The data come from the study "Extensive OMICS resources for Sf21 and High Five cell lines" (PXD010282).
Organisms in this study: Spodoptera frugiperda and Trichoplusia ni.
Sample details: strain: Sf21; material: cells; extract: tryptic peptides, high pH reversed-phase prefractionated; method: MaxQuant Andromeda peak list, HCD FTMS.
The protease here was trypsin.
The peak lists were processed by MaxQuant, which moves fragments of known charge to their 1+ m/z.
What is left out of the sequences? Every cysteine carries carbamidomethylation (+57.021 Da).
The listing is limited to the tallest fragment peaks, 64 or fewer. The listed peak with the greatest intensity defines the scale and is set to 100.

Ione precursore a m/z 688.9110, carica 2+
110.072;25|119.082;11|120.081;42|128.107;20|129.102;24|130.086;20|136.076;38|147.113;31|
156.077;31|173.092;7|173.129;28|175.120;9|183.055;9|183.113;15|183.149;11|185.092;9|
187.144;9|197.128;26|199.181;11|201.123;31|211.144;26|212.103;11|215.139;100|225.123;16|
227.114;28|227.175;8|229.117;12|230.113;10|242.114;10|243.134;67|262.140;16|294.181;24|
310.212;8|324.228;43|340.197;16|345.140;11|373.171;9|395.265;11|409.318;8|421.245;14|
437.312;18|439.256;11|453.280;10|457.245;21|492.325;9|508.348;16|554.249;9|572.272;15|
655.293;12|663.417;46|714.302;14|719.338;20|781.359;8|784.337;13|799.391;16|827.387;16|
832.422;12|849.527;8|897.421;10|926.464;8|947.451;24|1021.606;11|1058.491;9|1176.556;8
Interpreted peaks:
156.08	y(1) +H
227.11	y(2) +A
340.20	y(3) +I
453.28	y(4) +L
663.42	y(6) +PL
849.53	y(8) +SV
1021.61	y(10) +TA
243.13	b(2) +EL
225.12	b(2)-H2O
439.26	b(4)-H2O
215.14	a(2)
310.21	internal VPL
324.23	internal PLL
437.31	internal PLLI
508.35	internal PLLIA
110.07	imm H
Leading candidate: ELITASVPLLIAH (confidence 0.99)
PTMs: none | Chemical formula: C64H109N15O18 | Theoretical neutral mass: 1375.8075 Da | Precursor neutral mass: 1375.807 Da | Peptide ends: one end was not made by the enzyme